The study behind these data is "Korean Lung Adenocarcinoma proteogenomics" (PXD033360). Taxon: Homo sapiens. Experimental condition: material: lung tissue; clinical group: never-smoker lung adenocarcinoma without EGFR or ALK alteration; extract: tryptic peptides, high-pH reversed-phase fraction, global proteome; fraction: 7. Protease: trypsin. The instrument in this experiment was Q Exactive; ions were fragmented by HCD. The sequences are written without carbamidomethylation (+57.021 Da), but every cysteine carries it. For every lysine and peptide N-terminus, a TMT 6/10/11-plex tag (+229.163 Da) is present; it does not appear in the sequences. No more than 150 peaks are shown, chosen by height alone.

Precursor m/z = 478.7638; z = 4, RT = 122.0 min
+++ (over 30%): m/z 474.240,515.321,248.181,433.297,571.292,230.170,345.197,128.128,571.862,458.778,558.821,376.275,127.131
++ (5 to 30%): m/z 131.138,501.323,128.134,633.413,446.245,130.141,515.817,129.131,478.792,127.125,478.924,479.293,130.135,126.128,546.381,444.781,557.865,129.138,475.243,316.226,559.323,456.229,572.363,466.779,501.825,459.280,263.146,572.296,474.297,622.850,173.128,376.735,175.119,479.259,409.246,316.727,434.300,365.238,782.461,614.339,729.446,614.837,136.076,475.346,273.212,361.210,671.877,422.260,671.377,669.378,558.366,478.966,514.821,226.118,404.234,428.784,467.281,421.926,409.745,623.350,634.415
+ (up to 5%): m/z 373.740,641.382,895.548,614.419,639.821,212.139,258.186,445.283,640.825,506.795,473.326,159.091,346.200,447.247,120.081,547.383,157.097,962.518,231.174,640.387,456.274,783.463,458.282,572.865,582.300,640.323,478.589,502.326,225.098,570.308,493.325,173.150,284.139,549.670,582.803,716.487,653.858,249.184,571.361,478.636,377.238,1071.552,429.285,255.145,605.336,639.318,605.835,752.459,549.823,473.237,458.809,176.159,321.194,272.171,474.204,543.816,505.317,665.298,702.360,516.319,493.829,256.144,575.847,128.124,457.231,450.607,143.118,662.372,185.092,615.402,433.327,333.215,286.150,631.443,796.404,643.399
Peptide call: DEPPQSPWDRVK
How sure: confident
PTMs: only the fixed ones
Formula: C80[13C]8H136N20[15N]2O25
Calculated monoisotopic mass: 1911.0256 Da
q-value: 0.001
From protein: Apolipoprotein A-I (APOA1, P02647)
Protein positions: 25-36
Protein's organism: Homo sapiens
Observed mass: 1911.026 Da
Cleavage: one end was not made by the enzyme
Order taken from the database: S6-P7
Assigned peaks:
m/z 126.128: tag reporter
m/z 127.125: tag reporter
m/z 127.131: tag reporter
m/z 128.124: tag reporter
m/z 128.128: tag reporter
m/z 128.134: tag reporter
m/z 129.131: tag reporter
m/z 129.138: tag reporter
m/z 130.135: tag reporter
m/z 130.141: tag reporter
m/z 131.138: tag reporter
m/z 159.091: Imm-W
m/z 230.170: intact tag
m/z 231.174: intact tag M+1
m/z 316.226: y(3)^2
m/z 316.727: y(3)^2 M+1
m/z 345.197: b(1)
m/z 346.200: b(1) M+1
m/z 373.740: y(4)^2
m/z 376.275: y(1)
m/z 446.245: a(2)
m/z 447.247: a(2) M+1
m/z 456.229: b(2)-H2O
m/z 457.231: b(2)-H2O M+1
m/z 466.779: y(5)^2
m/z 467.281: y(5)^2 M+1
m/z 474.240: b(2)
m/z 475.243: b(2) M+1
m/z 475.346: y(2)
m/z 506.795: y(6)-NH3^2
m/z 558.821: y(7)^2
m/z 559.323: y(7)^2 M+1
m/z 571.292: b(3)
m/z 572.296: b(3) M+1
m/z 614.339: y(8)-NH3^2
m/z 614.419: y(3)-NH3
m/z 614.837: y(8)-NH3^2 M+1
m/z 622.850: y(8)^2
m/z 623.350: y(8)^2 M+1
m/z 631.443: y(3)
m/z 662.372: y(9)-H2O^2
m/z 671.377: y(9)^2
m/z 671.877: y(9)^2 M+1
m/z 729.446: y(4)-NH3
m/z 796.404: b(5)